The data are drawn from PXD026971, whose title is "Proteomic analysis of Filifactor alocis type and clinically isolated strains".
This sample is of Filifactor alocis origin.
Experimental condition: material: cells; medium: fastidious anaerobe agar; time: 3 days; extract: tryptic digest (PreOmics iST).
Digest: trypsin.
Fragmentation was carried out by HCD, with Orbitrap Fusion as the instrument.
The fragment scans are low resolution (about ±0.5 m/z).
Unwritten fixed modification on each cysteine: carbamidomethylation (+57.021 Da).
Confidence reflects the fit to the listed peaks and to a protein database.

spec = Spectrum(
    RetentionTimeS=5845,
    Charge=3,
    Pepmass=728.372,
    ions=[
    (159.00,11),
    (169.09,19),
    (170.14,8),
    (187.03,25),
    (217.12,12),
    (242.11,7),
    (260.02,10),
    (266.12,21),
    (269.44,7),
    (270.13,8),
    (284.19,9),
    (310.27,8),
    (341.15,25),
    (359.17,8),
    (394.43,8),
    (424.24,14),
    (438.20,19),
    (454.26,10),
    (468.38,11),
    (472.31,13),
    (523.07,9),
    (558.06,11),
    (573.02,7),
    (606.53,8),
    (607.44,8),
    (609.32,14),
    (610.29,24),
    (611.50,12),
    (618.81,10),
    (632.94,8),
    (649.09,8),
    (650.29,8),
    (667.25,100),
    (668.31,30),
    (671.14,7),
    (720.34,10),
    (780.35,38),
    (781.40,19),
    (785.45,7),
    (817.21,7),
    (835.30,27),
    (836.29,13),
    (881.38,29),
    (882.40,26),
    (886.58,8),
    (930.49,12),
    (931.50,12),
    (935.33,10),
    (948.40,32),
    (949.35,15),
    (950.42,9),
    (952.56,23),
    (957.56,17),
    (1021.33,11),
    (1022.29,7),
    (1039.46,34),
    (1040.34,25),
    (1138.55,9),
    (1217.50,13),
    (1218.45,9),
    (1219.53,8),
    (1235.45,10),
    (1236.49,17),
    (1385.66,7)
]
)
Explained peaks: 159.00: W immonium, 260.02: a(2), 270.13: b(2)-H2O, 341.15: b(3)-H2O, 359.17: b(3), 424.24: y(3), 454.26: b(4)-H2O, 472.31: b(4), 573.02: b(10)++, 607.44: b(11)-H2O++, 609.32: y(12)-H2O++, 610.29: y(5), 618.81: y(12)++, 650.29: y(6)-NH3, 667.25: y(6), 668.31: y(6) M+1, 720.34: b(6), 780.35: y(7), 781.40: y(7) M+1, 817.21: b(7)-H2O, 835.30: b(7), 836.29: b(7) M+1, 881.38: y(8), 930.49: b(8)-H2O, 935.33: y(9)-NH3, 948.40: b(8), 949.35: b(8) M+1, 952.56: y(9), 1039.46: y(10), 1040.34: y(10) M+1, 1138.55: y(11), 1235.45: y(12), 1385.66: b(13)-H2O
Shortlist:
1. WTAIFTDLPVSATLGGENYK [high, 99%]
Modifications: none
Calculated mass: 2182.0946 Da
Intensity explained: 63%
Backbone bonds with an ion: 13 of 19
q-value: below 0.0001
From protein: LPXTG-motif cell wall anchor domain protein (HMPREF0389_01336, D6GT98)